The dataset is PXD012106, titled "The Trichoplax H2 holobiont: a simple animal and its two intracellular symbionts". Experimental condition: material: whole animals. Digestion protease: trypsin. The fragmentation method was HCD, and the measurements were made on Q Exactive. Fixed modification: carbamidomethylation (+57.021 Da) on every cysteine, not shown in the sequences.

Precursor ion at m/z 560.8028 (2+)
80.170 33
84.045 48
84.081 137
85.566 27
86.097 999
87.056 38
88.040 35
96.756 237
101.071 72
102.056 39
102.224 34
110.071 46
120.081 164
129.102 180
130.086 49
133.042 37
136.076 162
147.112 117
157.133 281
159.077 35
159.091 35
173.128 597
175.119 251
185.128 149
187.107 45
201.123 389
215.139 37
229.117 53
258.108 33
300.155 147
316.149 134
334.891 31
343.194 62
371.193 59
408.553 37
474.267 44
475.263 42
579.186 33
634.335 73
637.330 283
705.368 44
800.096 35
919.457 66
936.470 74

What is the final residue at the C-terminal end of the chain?
That is arginine (R).

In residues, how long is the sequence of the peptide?
Number of residues: 10.

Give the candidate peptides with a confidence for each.
* LADALYIADR (firm, 99%)

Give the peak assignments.
L/I immonium = 86.097 | D immonium = 88.040 | Y immonium = 136.076 | a2 = 157.133 | y1 = 175.119 | b2 = 185.128 | internal ADA = 258.108 | b3 = 300.155 | b4 = 371.193 | y4 = 474.267 | y5 = 637.330 | y8-NH3 = 919.457 | y8 = 936.470